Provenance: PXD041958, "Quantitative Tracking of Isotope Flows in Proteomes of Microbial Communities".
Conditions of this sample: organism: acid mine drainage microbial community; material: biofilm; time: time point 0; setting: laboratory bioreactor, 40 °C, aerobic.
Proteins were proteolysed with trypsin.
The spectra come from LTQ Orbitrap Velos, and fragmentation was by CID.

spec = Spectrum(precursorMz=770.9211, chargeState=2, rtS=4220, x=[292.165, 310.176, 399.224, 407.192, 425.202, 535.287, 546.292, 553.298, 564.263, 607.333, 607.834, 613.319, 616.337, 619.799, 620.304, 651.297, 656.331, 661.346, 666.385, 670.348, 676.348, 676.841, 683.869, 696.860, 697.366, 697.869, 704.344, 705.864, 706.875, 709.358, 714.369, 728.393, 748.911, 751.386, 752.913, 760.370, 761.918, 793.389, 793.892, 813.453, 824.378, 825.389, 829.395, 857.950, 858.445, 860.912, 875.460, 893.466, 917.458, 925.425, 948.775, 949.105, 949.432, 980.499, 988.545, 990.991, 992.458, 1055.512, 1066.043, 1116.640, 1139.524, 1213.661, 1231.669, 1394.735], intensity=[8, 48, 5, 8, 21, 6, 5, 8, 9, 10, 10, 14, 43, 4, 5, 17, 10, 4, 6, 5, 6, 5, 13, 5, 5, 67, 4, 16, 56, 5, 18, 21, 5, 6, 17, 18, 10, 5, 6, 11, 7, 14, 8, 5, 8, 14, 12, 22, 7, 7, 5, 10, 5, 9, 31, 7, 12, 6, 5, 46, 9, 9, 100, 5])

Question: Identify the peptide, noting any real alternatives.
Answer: VRELTQ(deam)FLKDYK
Reliability: very likely

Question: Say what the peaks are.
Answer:
310.18 → y2
425.20 → y3
553.30 → y4
666.39 → y5
813.45 → y6
728.39 → b6
875.46 → b7
988.55 → b8
1116.64 → b9
1231.67 → b10
616.34 → b10^2
1394.74 → b11
697.87 → b11^2
292.17 → y2-18
407.19 → y3-18
535.29 → y4-18
1213.66 → b10-18
607.33 → b10-18^2
761.92 → p-18^2
607.83 → b10-18^2+i

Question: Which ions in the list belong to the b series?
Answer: b6, b7, b8, b9, b10 and b11.

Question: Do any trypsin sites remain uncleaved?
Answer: Missed cleavage count: 2; located after R2 and K9.